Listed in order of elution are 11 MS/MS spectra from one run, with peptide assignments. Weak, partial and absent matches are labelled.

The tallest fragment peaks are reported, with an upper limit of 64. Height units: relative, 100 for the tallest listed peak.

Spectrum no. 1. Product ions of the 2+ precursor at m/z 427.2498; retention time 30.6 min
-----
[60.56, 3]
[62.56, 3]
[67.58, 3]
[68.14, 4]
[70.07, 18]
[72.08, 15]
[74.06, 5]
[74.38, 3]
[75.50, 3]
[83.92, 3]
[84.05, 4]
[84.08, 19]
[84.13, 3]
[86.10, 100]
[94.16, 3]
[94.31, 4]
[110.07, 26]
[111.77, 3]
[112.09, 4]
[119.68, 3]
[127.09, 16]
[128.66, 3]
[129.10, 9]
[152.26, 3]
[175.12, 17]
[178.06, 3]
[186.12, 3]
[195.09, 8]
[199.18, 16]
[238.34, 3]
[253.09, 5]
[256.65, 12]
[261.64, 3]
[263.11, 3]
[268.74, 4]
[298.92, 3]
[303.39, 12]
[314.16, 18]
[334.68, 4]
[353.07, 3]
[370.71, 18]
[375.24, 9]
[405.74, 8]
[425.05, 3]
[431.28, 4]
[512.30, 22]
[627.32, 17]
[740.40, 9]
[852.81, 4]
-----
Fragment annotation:
86.10 → immonium L/I
110.07 → immonium H
512.30 → y4
314.16 → y5^2+
370.71 → y6^2+
627.32 → y5
175.12 → y1
199.18 → a2
256.65 → y4^2+
375.24 → y3
740.40 → y6
253.09 → internal DH
112.09 → immonium R-NH3
Sequence: ILDHISR
Match confidence: 75%

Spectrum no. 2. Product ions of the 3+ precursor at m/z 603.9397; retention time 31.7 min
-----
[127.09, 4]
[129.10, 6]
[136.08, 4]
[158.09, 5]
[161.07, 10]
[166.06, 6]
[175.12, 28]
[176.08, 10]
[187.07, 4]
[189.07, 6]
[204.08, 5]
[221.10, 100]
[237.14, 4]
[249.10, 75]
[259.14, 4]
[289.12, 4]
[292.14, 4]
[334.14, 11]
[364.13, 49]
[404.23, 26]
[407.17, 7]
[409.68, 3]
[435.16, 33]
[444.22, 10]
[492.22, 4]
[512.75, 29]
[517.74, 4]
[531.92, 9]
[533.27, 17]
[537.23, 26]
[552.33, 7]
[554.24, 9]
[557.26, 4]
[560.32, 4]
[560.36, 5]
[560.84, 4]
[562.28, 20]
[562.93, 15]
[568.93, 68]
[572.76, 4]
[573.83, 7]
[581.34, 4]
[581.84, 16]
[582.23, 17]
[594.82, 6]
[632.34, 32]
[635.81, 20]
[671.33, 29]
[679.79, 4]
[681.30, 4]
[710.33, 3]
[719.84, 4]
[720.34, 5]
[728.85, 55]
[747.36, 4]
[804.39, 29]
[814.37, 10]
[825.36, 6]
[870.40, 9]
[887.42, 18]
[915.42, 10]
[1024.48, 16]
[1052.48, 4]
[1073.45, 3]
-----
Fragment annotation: none
Sequence: not identified

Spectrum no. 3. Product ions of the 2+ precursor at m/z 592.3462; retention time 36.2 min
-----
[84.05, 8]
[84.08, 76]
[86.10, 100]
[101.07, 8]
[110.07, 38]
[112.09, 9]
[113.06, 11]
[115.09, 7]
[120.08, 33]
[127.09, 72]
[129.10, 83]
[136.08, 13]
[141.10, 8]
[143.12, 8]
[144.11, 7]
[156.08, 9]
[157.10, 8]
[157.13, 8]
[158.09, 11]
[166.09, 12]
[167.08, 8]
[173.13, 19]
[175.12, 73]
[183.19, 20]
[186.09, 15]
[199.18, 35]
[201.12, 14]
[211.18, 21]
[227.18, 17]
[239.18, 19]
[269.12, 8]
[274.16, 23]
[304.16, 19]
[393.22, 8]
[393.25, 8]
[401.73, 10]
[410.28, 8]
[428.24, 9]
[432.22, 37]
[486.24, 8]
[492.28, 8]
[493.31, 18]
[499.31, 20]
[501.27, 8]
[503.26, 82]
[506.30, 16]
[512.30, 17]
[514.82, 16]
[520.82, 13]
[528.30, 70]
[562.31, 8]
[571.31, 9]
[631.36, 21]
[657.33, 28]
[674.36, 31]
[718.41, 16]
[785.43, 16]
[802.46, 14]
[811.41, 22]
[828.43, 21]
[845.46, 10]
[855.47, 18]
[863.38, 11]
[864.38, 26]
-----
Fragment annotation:
86.10 → immonium L/I
84.08 → immonium K-NH3
175.12 → y1
110.07 → immonium H
173.13 → a2
855.47 → y7
718.41 → y6
201.12 → b2
158.09 → y1-NH3
112.09 → immonium R-NH3
428.24 → y7^2+
84.05 → immonium E-H2O
501.27 → y4-NH3
492.28 → y8^2+
Sequence: TVKHTVETLR
Match confidence: 65%

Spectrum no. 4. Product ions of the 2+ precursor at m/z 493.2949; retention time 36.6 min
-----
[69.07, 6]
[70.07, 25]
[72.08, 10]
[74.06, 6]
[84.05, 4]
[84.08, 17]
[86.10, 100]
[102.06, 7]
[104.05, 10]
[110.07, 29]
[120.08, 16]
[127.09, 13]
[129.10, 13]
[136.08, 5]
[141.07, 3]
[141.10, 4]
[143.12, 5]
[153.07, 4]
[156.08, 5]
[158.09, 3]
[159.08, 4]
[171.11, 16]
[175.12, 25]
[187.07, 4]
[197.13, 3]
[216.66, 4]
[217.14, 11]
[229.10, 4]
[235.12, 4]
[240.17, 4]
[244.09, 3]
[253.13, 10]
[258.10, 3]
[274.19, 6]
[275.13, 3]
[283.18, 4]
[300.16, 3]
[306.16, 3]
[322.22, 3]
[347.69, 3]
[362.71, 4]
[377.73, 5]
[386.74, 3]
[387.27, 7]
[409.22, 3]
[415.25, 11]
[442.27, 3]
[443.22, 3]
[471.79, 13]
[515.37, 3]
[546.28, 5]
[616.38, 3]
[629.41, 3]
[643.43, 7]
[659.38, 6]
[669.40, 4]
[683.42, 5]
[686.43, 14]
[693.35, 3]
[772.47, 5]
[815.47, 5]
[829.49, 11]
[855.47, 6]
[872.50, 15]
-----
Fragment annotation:
86.10 → immonium L/I
175.12 → y1
84.08 → immonium K-NH3
171.11 → b1
72.08 → immonium V
387.27 → y3
274.19 → y2
815.47 → y8
143.12 → a1
158.09 → y1-NH3
Sequence: [+42.0106]-KGLGSNIVR
Match confidence: 15%
Could also be: K[+42.0106]GLGSNIVR (prob. 10%)

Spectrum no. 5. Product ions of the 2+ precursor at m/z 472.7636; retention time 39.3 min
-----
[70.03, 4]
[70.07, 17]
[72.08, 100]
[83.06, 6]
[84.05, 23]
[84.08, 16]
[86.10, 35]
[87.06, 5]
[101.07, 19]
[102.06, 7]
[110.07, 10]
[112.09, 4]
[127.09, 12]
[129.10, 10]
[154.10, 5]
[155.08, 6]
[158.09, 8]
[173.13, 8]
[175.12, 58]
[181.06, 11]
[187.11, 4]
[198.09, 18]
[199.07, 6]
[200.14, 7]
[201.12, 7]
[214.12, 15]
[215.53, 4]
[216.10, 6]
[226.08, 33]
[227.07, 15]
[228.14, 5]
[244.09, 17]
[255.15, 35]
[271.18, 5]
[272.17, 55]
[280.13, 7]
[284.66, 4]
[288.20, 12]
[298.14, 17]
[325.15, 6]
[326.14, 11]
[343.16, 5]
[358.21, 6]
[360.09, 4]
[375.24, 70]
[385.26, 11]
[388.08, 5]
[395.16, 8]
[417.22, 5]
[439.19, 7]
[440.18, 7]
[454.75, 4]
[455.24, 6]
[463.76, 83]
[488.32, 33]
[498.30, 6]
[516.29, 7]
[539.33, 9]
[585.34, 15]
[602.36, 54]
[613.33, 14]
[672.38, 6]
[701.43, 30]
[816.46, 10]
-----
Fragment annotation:
72.08 → immonium V
463.76 → prec-H2O^2+
375.24 → y3
175.12 → y1
602.36 → y5
86.10 → immonium L/I
488.32 → y4
226.08 → b2-H2O
701.43 → y6
84.05 → immonium Q-NH3
101.07 → a1
244.09 → b2
227.07 → b2-NH3
214.12 → internal VN
585.34 → y5-NH3
288.20 → y2
326.14 → b3-NH3
816.46 → y7
173.13 → internal IS-CO
158.09 → y1-NH3
200.14 → internal NI-CO
440.18 → b4-NH3
439.19 → b4-H2O
201.12 → internal IS
325.15 → b3-H2O
358.21 → y3-NH3
216.10 → a2
87.06 → immonium N
228.14 → internal NI
343.16 → b3
271.18 → y2-NH3
112.09 → immonium R-NH3
Sequence: QDVNISIR
Match confidence: 99%
Modified residues: none
Order not shown by the fragments: none

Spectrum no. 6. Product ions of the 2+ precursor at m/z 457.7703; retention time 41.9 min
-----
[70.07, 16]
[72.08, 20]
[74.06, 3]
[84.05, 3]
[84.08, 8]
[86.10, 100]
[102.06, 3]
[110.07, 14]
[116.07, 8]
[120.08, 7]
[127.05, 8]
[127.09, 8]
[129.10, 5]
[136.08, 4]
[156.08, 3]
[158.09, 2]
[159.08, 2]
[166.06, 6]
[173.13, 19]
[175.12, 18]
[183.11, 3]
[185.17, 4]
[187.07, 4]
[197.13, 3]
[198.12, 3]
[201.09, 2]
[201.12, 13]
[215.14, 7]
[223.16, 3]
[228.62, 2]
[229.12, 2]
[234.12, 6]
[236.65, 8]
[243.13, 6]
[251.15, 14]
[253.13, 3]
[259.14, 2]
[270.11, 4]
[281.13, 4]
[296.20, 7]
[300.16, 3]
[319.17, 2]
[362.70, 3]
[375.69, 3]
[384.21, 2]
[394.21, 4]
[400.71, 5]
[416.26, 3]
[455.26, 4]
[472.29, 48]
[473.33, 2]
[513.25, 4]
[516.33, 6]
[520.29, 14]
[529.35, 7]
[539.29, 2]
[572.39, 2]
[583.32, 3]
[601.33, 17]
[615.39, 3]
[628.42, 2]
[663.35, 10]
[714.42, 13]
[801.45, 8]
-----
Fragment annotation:
86.10 → immonium L/I
472.29 → y4
72.08 → immonium V
173.13 → a2
175.12 → y1
601.33 → y5
70.07 → immonium P
714.42 → y6
201.12 → b2
801.45 → y7
236.65 → y4^2+
215.14 → internal IE-CO
296.20 → b3-H2O
243.13 → internal IE
455.26 → y4-NH3
84.05 → immonium E-H2O
102.06 → immonium E
583.32 → y5-H2O
197.13 → internal PV
74.06 → immonium T
183.11 → b2-H2O
158.09 → y1-NH3
259.14 → y2-NH3
Sequence: LSIEPVTR
Match confidence: 95%
Modified residues: none
Order not shown by the fragments: P5-T7

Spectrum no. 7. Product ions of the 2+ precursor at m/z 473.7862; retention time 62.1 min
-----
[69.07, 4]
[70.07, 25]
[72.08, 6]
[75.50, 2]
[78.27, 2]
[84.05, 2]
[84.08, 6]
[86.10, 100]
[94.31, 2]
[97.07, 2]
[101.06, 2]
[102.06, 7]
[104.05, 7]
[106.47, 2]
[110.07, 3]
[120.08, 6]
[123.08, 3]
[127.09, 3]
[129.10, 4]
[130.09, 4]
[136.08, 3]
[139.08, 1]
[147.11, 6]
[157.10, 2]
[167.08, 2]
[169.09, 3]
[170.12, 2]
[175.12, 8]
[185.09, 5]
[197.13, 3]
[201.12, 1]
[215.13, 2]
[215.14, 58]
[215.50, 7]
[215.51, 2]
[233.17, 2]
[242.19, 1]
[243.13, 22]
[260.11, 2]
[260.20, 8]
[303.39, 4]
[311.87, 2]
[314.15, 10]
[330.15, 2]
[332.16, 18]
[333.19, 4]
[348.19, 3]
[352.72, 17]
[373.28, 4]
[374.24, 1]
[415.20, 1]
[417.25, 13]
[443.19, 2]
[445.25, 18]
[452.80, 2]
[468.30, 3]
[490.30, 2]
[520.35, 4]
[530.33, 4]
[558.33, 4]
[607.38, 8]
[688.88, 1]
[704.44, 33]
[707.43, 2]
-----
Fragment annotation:
86.10 → immonium L/I
215.14 → a2
704.44 → y6
70.07 → immonium P
243.13 → b2
332.16 → internal PSF
445.25 → internal PSFI
352.72 → y6^2+
314.15 → internal PSF-H2O
607.38 → y5
260.20 → y2
102.06 → immonium E
84.08 → immonium K-NH3
147.11 → y1
120.08 → immonium F
185.09 → internal PS
520.35 → y4
130.09 → y1-NH3
129.10 → y1-H2O
373.28 → y3
558.33 → internal PSFIL
348.19 → internal SFI
157.10 → internal PS-CO
167.08 → internal PS-H2O
84.05 → immonium E-H2O
374.24 → internal FIL
242.19 → y2-H2O
Sequence: IEPSFILK
Match confidence: 95%
Modified residues: none
Species: Methanococcus maripaludis
Order not shown by the fragments: I1-E2

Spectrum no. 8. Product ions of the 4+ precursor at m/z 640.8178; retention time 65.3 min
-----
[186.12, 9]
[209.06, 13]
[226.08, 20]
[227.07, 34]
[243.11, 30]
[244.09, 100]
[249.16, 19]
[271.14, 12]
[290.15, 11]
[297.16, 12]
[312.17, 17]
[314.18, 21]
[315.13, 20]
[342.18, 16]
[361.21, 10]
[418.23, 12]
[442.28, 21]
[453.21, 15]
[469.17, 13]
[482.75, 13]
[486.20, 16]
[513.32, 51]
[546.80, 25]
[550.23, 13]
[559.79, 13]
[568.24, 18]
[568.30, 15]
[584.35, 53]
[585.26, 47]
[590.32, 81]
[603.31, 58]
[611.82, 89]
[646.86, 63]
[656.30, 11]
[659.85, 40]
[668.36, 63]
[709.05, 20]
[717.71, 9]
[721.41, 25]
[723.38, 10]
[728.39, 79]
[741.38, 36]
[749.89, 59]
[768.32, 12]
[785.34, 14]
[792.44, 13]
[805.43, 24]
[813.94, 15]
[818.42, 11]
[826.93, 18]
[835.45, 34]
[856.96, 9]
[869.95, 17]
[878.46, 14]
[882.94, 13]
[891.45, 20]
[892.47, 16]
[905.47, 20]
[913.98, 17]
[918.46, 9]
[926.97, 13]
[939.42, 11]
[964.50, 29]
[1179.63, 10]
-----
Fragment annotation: none
Sequence: unassigned

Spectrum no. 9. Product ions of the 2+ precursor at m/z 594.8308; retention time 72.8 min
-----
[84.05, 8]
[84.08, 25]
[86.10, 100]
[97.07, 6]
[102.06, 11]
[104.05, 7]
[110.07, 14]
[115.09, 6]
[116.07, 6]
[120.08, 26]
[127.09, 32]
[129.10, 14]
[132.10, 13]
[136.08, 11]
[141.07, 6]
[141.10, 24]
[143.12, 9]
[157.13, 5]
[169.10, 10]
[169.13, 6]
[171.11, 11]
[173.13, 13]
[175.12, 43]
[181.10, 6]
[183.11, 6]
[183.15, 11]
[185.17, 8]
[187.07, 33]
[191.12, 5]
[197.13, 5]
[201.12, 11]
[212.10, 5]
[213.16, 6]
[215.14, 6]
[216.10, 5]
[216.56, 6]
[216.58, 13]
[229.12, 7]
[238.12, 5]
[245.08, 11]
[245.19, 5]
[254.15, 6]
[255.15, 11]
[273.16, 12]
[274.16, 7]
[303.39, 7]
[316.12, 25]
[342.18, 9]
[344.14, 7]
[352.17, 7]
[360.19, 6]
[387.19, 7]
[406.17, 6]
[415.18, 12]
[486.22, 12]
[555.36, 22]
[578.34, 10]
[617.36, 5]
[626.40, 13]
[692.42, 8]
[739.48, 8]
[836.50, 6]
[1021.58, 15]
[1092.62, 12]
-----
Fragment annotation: none
Sequence: unassigned

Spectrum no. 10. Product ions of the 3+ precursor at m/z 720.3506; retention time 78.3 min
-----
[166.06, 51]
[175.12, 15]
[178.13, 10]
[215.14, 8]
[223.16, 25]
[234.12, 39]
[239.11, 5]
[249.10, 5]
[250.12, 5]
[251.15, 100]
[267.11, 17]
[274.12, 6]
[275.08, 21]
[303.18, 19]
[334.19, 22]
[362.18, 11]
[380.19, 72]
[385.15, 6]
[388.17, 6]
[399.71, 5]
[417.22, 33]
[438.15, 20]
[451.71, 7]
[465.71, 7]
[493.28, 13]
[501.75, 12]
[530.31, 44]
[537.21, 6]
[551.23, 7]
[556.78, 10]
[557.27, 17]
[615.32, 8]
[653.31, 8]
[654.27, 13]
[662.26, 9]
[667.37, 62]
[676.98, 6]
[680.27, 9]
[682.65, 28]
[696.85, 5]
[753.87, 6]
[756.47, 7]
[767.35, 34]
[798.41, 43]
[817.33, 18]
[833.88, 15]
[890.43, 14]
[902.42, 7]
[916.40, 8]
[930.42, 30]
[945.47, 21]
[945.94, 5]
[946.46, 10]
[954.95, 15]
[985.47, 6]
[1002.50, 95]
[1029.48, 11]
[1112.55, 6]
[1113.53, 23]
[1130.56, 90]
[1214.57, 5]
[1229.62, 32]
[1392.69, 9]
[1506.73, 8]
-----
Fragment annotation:
251.15 → b2
1002.50 → y8
1130.56 → y9
380.19 → b3
667.37 → y5
530.31 → y4
798.41 → y6
767.35 → b6
417.22 → y3
1229.62 → y10
930.42 → b7
682.65 → y16^3+
223.16 → a2
1113.53 → y9-NH3
334.19 → y5^2+
275.08 → internal C[+57.0215]N
945.47 → y7
438.15 → internal C[+57.0215]NY
303.18 → y2
267.11 → internal HE
557.27 → y9-NH3^2+
175.12 → y1
833.88 → y13^2+
954.95 → y15^2+
890.43 → y14^2+
493.28 → b4
501.75 → y8^2+
1029.48 → b8
362.18 → b3-H2O
1392.69 → y11
653.31 → b5
615.32 → y10^2+
1506.73 → y12
902.42 → a7
465.71 → b7^2+
551.23 → internal IC[+57.0215]NY
388.17 → internal IC[+57.0215]N
753.87 → y12^2+
985.47 → y8-NH3
274.12 → internal IC[+57.0215]
537.21 → internal C[+57.0215]NYV
249.10 → internal HE-H2O
1214.57 → b10
239.11 → internal HE-CO
945.94 → y15-H2O^2+
696.85 → y11^2+
399.71 → y6^2+
Sequence: IHEIC[+57.0215]NYVQGFMHLNQR
Match confidence: 99%
Modified residues: carbamidomethylation on C5
Species: Methanococcus maripaludis
Order not shown by the fragments: none

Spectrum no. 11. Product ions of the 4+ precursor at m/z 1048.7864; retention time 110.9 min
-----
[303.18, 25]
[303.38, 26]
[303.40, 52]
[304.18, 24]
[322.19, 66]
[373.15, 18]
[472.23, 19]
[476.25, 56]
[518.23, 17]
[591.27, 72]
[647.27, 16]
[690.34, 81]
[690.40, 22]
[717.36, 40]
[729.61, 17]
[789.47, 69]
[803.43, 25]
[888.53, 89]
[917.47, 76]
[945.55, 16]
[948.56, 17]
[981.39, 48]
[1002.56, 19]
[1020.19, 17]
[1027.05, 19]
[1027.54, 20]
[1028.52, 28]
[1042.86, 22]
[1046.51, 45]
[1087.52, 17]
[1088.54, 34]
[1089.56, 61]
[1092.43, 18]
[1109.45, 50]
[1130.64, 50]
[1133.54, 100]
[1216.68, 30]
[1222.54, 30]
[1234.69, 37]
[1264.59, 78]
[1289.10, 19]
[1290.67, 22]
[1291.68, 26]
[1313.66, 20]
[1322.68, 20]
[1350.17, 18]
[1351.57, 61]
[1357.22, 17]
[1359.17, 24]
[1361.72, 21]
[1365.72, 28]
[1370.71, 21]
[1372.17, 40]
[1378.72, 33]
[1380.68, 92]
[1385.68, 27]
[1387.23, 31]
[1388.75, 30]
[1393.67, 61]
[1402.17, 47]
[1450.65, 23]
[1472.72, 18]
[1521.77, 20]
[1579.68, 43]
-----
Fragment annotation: none
Sequence: none found

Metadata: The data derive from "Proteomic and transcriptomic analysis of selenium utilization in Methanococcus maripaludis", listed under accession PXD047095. Origin (species): Methanococcus maripaludis. Sample conditions: strain: JJ (DSM 2067); genome: CP026606; material: cells; medium: McSe medium. The protease here was trypsin. Acquisition: HCD on Q Exactive.